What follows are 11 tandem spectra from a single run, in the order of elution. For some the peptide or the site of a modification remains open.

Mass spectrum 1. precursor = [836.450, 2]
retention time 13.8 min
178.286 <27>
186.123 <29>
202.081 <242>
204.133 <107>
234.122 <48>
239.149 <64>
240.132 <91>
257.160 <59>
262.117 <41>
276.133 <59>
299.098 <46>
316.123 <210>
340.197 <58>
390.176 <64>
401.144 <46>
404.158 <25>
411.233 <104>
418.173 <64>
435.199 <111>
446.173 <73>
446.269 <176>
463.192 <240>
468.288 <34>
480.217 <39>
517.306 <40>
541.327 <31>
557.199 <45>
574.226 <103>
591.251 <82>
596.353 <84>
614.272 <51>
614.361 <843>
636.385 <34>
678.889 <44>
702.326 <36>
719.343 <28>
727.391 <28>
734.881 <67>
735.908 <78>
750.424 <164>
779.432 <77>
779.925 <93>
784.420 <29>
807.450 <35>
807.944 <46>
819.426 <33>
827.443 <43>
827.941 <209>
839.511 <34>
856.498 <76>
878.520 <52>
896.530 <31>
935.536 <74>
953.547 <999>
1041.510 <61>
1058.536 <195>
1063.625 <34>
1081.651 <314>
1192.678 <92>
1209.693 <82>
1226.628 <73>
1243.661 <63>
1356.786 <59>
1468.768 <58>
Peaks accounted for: y2 (204.133); y3 (446.269); y4 (517.306); y5 (614.361); y6 (856.498); y7 (953.547); y8 (1081.651); y8++ (541.327); y9 (1209.693); y10 (1356.786); y10++ (678.889); y11++ (735.908); b2 (202.081); b3 (316.123); b4 (463.192); b5 (591.251); b6 (719.343); b8 (1058.536); b10 (1226.628); b11 (1468.768); b11++ (734.881); y2-H2O (186.123); y9-NH3 (1192.678); y11-NH3++ (727.391); y12-NH3++ (784.420); b3-NH3 (299.098); b4-NH3 (446.173); b5-NH3 (574.226); b6-NH3 (702.326); b8-NH3 (1041.510); a4 (435.199); precursor-H2O++ (827.443); precursor-NH3++ (827.941); int NF-CO (234.122); int QK (257.160); int NF (262.117); int FQ (276.133); int PK[+114.0429] (340.197); int NFQ (390.176); int K[+114.0429]PA (411.233); int KPK[+114.0429] (468.288); int QKPK[+114.0429] (596.353); int PK[+114.0429]PAK[+114.0429] (750.424); int PK[+114.0429]PAK[+114.0429]G (807.450)
Candidates:
  SNNFQKPK[+114.0429]PAK[+114.0429]GK [90%]

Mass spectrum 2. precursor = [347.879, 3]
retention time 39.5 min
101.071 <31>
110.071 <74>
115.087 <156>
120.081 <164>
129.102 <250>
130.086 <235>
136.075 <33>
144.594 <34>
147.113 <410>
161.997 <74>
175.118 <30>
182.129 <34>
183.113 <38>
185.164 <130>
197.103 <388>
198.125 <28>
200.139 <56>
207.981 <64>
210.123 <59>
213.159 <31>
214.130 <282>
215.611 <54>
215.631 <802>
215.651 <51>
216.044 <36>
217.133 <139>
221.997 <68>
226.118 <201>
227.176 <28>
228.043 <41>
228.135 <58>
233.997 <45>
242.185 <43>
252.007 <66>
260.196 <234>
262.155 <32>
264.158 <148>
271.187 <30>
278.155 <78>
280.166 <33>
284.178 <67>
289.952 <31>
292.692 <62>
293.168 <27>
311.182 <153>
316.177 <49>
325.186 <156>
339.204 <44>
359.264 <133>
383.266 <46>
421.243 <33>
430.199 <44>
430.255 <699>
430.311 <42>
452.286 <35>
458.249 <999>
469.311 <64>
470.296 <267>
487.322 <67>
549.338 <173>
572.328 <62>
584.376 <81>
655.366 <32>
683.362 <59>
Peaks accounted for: y1 (147.113); y2 (260.196); y3 (359.264); y4 (487.322); y5 (584.376); y5++ (292.692); b2 (214.130); b3 (311.182); b4 (458.249); b5++ (278.155); b6 (683.362); y1-H2O (129.102); y1-NH3 (130.086); y2-H2O (242.185); y4-H2O (469.311); y4-NH3 (470.296); y5-NH3++ (284.178); b2-NH3 (197.103); b3-H2O (293.168); a4 (430.255); a6 (655.366); int VI-CO (185.164); int PQ-CO (198.125); int QV-CO (200.139); int VI (213.159); int PQ (226.118); int QV (228.135); int PQV (325.186); immonium Q (101.071); immonium F (120.081)
Candidates:
  GRPFPQVIK [99%]

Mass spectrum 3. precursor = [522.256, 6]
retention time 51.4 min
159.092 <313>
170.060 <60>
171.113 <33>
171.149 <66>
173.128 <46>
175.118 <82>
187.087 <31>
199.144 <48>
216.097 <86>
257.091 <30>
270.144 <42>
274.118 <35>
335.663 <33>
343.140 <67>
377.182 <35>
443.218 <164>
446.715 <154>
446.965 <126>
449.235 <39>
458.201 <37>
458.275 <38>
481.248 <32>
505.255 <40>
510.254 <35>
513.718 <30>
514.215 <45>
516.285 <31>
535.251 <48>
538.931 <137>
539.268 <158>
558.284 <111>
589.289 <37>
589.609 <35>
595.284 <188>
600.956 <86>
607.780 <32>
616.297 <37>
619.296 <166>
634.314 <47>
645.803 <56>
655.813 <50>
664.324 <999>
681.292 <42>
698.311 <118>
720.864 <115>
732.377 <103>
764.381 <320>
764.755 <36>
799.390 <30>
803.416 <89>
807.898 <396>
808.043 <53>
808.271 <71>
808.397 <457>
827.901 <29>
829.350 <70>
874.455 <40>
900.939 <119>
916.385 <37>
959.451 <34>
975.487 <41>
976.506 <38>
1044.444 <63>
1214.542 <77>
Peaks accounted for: y1 (175.118); y3 (449.235); y7 (959.451); y8++ (558.284); y10+++ (443.218); y11++ (720.864); y12++ (764.381); y13++ (807.898); y13+++ (538.931); y14+++ (600.956); b4 (535.251); b5 (698.311); b6 (829.350); b7 (916.385); b8 (1044.444); b10 (1214.542); b10++ (607.780); b11++ (664.324); b15++ (900.939); y13-NH3++ (799.390); b5-NH3 (681.292); b8-H2O++ (513.718); b8-NH3++ (514.215); b11-NH3++ (655.813); int LG (171.113); int SQ (216.097); int WS (274.118); int PDRPE (595.284); immonium W (159.092); y13+++ 13C (539.268); y13++ 13C (808.397)
Candidates:
  YKENYMSQLGIWSSIPDRPEHFHHR selected as M+1 [99%]

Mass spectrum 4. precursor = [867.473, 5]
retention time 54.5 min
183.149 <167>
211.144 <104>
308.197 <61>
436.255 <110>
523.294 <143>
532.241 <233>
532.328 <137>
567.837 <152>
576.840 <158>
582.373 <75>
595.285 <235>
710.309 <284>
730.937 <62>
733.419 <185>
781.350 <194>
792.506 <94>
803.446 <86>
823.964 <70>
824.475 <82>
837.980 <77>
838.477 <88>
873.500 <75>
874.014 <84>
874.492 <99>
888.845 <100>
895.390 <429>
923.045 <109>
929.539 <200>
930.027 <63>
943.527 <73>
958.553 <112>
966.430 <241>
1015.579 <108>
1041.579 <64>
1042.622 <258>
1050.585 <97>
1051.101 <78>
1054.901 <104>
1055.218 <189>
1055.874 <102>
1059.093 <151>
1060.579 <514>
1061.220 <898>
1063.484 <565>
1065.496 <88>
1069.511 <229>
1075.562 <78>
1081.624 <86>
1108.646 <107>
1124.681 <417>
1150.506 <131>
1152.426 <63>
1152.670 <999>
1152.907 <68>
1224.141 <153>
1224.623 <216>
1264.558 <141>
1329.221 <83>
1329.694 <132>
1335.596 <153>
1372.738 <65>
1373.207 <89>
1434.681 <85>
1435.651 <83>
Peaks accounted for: y4 (595.285); y5 (710.309); y6 (781.350); y7 (895.390); y8 (966.430); y9 (1063.484); y9++ (532.241); y10 (1150.506); y11 (1264.558); y12 (1335.596); y13 (1434.681); y18++ (1069.511); y21++ (1224.141); y37+++ (1372.738); b5 (582.373); b7 (792.506); b10 (1081.624); b11 (1152.670); b11++ (576.840); b16++ (837.980); b11-H2O++ (567.837); a11 (1124.681); int PI-CO (183.149); int PI (211.144); int PIP (308.197); int PPIQ (436.255); b16++ 13C (838.477)
Candidates:
  SKRPIPISTTAPPIQSPLPVIPHQK[+114.0429]VVANSPANADYQER selected as M+2 [80%]
  SKRPIPISTTAPPIQSPLPVIPHQ[+0.9840]K[+114.0429]VVANSPANADYQER selected as M+1 [10%]
A deamidated peptide is hard to tell from a heavier isotope of the unmodified one.

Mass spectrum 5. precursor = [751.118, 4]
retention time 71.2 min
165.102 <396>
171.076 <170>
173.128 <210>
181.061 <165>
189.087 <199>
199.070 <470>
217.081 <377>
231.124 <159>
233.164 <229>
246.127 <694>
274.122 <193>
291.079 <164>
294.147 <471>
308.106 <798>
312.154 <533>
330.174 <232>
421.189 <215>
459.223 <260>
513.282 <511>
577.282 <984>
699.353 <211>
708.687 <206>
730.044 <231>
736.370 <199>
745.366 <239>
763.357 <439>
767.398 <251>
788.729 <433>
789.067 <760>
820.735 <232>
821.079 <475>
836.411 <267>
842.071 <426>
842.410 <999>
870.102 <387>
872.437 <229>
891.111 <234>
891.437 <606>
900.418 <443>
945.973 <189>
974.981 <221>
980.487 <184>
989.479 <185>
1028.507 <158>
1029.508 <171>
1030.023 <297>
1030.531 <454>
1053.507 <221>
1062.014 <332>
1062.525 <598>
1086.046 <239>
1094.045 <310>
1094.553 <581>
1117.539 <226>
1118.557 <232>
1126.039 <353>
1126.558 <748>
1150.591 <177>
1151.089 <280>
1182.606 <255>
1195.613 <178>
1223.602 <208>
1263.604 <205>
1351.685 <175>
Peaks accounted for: y2 (294.147); y4 (577.282); y5 (763.357); y6 (900.418); y7 (1028.507); y15++ (980.487); y16++ (1062.014); y17++ (1126.039); y18++ (1182.606); y18+++ (788.729); y19+++ (842.071); y20+++ (891.111); b2 (217.081); y4-CH4SO (513.282); y16-CH4SO++ (1030.023); y16-NH3++ (1053.507); y17-NH3++ (1117.539); y18-CH4SO++ (1150.591); b2-H2O (199.070); b3-H2O (312.154); b4-H2O (459.223); a2 (189.087); int IFC[+57.0215] (421.189); y18+++ 13C (789.067); y19+++ 13C (842.410); y7 13C (1029.508); y16-CH4SO++ 13C (1030.531); y16++ 13C (1062.525); y18-CH4SO++ 13C (1151.089)
Candidates:
  ESIFC[+57.0215]IQYNVRAFMNVKHWPWM[+15.9949]K selected as M+1 [95%]

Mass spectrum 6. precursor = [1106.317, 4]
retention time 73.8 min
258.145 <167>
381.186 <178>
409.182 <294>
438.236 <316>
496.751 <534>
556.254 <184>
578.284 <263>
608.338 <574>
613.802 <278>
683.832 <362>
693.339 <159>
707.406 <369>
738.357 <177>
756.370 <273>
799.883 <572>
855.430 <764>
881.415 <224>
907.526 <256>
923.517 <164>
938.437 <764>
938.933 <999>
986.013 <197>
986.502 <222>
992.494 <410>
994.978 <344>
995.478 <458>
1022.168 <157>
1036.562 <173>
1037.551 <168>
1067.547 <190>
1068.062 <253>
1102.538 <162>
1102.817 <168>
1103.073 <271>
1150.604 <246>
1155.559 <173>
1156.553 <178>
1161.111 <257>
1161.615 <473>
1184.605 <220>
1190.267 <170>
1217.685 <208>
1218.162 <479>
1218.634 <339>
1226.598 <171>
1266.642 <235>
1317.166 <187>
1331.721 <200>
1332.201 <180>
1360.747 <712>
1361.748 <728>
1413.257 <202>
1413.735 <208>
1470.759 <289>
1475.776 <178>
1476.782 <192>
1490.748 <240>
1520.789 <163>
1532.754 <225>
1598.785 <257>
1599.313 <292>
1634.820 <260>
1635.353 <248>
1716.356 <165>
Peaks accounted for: y3 (438.236); y5 (608.338); y6 (707.406); y8 (907.526); y9 (1036.562); y10 (1150.604); y12 (1360.747); y13 (1475.776); y16++ (923.517); y18++ (1037.551); y31+++ (1184.605); b4 (409.182); b5 (556.254); b7 (756.370); y2-NH3 (258.145); b7-H2O (738.357); a4 (381.186); y12 13C (1361.748); y13 13C (1476.782)
Candidates:
  AEAHFSLIHYAGTVDYNITGWLDKNKDPLNETVVGLYQK selected as M+2 [85%]
  none of these [15%]

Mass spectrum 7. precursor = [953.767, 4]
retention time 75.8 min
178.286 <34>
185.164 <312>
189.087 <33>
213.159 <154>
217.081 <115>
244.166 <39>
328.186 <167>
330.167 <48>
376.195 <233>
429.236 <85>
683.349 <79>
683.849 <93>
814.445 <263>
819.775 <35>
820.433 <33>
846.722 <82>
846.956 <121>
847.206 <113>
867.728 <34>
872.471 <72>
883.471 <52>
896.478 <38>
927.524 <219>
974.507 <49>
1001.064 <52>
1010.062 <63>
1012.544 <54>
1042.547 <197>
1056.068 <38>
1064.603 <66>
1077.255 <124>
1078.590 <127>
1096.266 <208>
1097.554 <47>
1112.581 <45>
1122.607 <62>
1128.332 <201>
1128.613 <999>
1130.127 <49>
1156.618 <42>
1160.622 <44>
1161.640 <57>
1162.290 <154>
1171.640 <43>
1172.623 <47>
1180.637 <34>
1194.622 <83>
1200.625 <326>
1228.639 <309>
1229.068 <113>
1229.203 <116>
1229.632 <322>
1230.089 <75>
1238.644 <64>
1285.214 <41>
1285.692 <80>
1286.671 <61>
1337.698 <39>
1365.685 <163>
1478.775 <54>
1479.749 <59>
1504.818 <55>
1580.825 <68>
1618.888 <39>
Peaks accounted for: y4 (376.195); y8 (814.445); y9 (927.524); y10 (1042.547); y11 (1228.639); y12 (1365.685); y12++ (683.349); y13 (1478.775); y16++ (883.471); b2 (213.159); b3 (328.186); b4 (429.236); y21-H2O++ (1160.622); y24-H2O++ (1337.698); a2 (185.164); int LDT (330.167); y12++ 13C (683.849)
Candidates:
  VLDTPGPVLNLRPTDITKDSVTLHWDLPLIDGGSR selected as M+1 [90%]

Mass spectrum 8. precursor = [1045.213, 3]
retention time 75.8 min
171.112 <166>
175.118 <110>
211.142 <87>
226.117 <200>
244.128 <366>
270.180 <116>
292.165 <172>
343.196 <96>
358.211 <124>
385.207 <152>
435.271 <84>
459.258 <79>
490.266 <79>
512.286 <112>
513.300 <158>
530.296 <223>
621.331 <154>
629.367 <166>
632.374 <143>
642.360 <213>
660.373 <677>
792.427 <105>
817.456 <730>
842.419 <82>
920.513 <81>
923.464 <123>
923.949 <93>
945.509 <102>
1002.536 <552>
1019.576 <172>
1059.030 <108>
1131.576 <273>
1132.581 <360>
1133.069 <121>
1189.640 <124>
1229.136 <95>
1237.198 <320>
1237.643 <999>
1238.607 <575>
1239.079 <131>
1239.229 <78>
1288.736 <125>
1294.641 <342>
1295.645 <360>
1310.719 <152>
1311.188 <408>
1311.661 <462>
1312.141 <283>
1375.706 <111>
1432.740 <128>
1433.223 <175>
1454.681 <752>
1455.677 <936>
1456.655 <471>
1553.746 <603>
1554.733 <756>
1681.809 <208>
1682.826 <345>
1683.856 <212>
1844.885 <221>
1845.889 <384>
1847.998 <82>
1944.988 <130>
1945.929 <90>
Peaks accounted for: y1 (175.118); y3 (435.271); y5 (621.331); y7 (817.456); y8 (945.509); y9 (1002.536); y10 (1131.576); y11 (1294.641); y12 (1454.681); y13 (1553.746); y14 (1681.809); y15 (1844.885); b2 (171.112); b3 (270.180); b4 (385.207); b5 (513.300); b6 (660.373); b11 (1189.640); b12 (1288.736); b6-H2O (642.360); a6 (632.374); int VDK (343.196); int FPL (358.211); int PLFT (459.258); int VDKF (490.266); int PLFTA (530.296); int PLFTAV (629.367); y10 13C (1132.581); y11 13C (1295.645); y12 13C (1455.677); y14 13C (1682.826); y15 13C (1845.889)
Candidates:
  GLVDKFPLFTAVYKVC[+57.0215]YEGQPVGEFIR selected as M+1 [99%]

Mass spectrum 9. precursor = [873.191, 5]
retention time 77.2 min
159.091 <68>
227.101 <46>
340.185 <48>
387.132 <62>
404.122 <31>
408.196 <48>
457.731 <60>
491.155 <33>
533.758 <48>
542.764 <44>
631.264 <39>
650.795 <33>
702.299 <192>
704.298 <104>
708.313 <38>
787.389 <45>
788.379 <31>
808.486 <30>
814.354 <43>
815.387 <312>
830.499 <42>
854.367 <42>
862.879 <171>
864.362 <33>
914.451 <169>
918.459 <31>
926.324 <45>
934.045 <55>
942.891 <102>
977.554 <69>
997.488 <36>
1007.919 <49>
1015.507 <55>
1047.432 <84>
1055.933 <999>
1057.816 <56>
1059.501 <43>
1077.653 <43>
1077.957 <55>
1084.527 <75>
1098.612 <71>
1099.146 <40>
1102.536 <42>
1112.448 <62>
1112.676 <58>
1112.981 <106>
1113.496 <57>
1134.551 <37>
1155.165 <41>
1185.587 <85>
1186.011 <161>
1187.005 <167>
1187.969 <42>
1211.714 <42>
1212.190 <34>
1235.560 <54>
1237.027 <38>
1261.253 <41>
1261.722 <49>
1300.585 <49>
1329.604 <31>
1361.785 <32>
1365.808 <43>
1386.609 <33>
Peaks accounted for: y9 (1300.585); y9++ (650.795); y10++ (708.313); y12++ (814.354); y13++ (862.879); y14++ (942.891); y16++ (1055.933); y16+++ (704.298); y18++ (1186.011); y19++ (1235.560); b5 (631.264); b6 (702.299); b7 (815.387); b7++ (408.196); b8 (914.451); b8++ (457.731); b9 (1015.507); b10 (1102.536); y13-NH3++ (854.367); y16-NH3++ (1047.432); b9-H2O (997.488); b10-H2O (1084.527); b10-H2O++ (542.764); a7 (787.389); int PE (227.101); int IPE (340.185); int PEC[+57.0215] (387.132); int C[+57.0215]GAD (404.122); immonium W (159.091)
Candidates:
  HC[+57.0215]GYLALVTSLSC[+57.0215]GADWVFIPEC[+57.0215]PPDDDWEEHLC[+57.0215]RR selected as M+1 [90%]

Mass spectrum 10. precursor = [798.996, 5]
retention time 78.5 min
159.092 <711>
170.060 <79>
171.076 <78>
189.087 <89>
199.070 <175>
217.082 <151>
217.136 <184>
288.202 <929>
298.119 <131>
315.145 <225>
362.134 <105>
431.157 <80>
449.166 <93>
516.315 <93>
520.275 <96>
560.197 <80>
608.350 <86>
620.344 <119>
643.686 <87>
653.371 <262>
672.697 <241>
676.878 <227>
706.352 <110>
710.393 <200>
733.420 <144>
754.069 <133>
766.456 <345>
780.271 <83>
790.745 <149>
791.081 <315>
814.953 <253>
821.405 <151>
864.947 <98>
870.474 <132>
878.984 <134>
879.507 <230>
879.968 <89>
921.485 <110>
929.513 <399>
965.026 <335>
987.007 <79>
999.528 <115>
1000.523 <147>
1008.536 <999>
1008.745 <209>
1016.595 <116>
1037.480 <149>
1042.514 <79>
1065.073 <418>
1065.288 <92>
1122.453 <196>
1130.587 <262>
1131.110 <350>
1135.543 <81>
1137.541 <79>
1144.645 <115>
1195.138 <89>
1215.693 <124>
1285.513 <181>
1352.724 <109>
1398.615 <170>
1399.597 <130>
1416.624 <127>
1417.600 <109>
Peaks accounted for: y2 (288.202); y4 (516.315); y5 (653.371); y6 (766.456); y8 (1016.595); y9 (1144.645); y10 (1215.693); y10++ (608.350); y11++ (676.878); y12++ (733.420); y13++ (814.953); y14++ (878.984); y15++ (929.513); y16++ (965.026); y16+++ (643.686); y17++ (1008.536); y17+++ (672.697); y18++ (1065.073); y18+++ (710.393); y19++ (1130.587); y19+++ (754.069); b2 (217.082); b12 (1416.624); y14-NH3++ (870.474); y17-H2O++ (999.528); b2-H2O (199.070); b3-H2O (362.134); b4-H2O (449.166); b7-H2O (780.271); b10-H2O (1122.453); b11-H2O (1285.513); b12-H2O (1398.615); b12-NH3 (1399.597); a2 (189.087); int WQ (315.145); int KDYL (520.275); immonium W (159.092)
Candidates:
  ESYSESDVKDYLWQMLSATQYLHAQHILHLDLR selected as M+1 [98%]

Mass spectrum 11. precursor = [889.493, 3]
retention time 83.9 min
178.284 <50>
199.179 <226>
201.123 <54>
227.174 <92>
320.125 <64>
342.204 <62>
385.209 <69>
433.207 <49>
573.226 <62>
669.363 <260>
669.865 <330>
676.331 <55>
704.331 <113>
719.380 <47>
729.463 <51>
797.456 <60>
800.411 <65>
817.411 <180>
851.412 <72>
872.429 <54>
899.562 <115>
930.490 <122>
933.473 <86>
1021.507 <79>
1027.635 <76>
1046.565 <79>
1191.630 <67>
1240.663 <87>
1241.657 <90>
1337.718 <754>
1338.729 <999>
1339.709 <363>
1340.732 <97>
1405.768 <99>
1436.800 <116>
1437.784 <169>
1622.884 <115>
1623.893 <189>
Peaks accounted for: y7 (797.456); y11 (1240.663); y12 (1337.718); y12++ (669.363); y13 (1436.800); y15 (1622.884); b2 (227.174); b3 (342.204); b8 (817.411); b9 (930.490); a2 (199.179); int DGF (320.125); int GDVL (385.209); int LDGF (433.207); int PGSGK[+114.0429]Y (704.331); y12++ 13C (669.865); y11 13C (1241.657); y12 13C (1338.729); y15 13C (1623.893)
Candidates:
  ILDGFGDVLISVVPGSGK[+114.0429]YFGLGLK selected as M+1 [85%]
  ILDGFGDVLISVVPGSGKYFGLGLK[+114.0429] selected as M+1 [5%]
The fragments leave the site open.

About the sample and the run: Organism of origin: Mus musculus. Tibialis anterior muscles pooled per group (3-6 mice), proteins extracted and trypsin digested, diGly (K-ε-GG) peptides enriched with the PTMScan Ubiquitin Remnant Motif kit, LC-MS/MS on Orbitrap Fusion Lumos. Conditions of this sample: material: tibialis anterior muscle (pooled); extract: diGly (K-ε-GG) ubiquitin remnant peptide enrichment. enzyme=trypsin. Recorded with HCD fragmentation (instrument: Orbitrap Fusion Lumos).